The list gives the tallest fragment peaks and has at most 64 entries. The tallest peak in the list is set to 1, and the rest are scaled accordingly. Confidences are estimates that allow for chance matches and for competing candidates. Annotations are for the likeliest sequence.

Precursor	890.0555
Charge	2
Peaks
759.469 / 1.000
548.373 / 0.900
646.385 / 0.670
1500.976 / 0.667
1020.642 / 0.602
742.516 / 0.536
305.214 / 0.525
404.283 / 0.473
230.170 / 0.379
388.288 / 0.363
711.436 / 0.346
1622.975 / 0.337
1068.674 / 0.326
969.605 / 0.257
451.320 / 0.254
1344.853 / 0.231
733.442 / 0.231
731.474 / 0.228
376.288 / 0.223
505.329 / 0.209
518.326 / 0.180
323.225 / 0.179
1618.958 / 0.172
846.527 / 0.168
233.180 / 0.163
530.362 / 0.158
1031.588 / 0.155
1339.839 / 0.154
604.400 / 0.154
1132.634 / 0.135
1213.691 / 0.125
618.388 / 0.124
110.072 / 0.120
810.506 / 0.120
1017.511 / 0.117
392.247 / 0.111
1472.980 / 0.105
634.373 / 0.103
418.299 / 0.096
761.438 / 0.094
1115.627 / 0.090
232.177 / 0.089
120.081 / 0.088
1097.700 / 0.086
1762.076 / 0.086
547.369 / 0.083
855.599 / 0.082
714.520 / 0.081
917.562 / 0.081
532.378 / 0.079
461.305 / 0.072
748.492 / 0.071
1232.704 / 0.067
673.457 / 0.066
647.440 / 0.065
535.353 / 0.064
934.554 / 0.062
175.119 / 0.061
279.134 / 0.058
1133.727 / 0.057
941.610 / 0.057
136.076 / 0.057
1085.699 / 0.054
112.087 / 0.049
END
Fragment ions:
279.134	y2
711.436	y3
810.506	y4
1020.642	y6
1133.727	y7
404.283	b1
518.326	b2
646.385	b3
759.469	b4
969.605	b6
1068.674	b7
1500.976	b8
376.288	a1
618.388	a3
731.474	a4
941.610	a6
1472.980	a8
742.516	int(PLVK[TMTpro])
136.076	imm. Y
305.214	intact tag
ID: [TMTpro]-VNQLPLVK[TMTpro]PY (secure)
Mods: a TMTpro tag on the N-terminus and a TMTpro tag on K8; Calculated monoisotopic mass: 1778.0951 Da; Backbone bonds with an ion: 7 of 9; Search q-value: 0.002; Organism: Python bivittatus; Neutral mass: 1778.096 Da

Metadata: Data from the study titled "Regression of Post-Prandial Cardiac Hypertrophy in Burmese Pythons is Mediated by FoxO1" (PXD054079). organism=Python bivittatus. Recorded for this sample: material: heart ventricle tissue; mixed: pooled feeding timepoints (TMT multiplex). The peptides come from proteins digested with trypsin. Instrument used: Q Exactive HF-X. Charge deconvolution was applied to those fragments whose charge was readable.